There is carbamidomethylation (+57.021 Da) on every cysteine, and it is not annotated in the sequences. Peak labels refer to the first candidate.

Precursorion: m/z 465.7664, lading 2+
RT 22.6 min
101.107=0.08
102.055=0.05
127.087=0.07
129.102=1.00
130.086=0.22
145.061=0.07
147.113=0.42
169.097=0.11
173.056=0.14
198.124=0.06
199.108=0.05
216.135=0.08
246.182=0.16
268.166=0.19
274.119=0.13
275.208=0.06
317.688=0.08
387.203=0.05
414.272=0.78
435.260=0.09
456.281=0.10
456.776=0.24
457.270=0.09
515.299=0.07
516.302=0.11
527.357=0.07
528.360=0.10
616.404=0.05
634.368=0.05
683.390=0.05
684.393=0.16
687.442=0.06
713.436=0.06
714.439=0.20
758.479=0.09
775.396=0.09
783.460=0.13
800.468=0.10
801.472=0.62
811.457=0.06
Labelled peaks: {"y1": 147.113, "y2": 275.208, "y5": 616.404, "y6": 687.442, "y7": 758.479, "b1": 173.056, "y1-H2O": 129.102, "y1-NH3": 130.086, "a1": 145.061, "imm(K)": 101.107, "imm(E)": 102.055}
Putative peptide: (+43.01)-EAADLIKK
Assignment confidence: 0.90
Other possibilities: none
Theoretical neutral mass: 929.5182 Da
Error: +0.1 ppm
Share of listed intensity explained: 35%
Bonds covered: 5 of 7
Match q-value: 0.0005
Observed mass: 929.518 Da
Stretches of unproven order: D4-I6

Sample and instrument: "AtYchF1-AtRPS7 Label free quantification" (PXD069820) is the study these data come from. The sample analysed here came from Arabidopsis thaliana. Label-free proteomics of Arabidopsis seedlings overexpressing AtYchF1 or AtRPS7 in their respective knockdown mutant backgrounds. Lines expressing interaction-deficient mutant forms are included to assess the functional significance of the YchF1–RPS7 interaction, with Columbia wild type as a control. Experimental condition: material: whole seedlings; time: 11 days old. Digestion protease: trypsin. These are HCD spectra acquired on Orbitrap Fusion Lumos.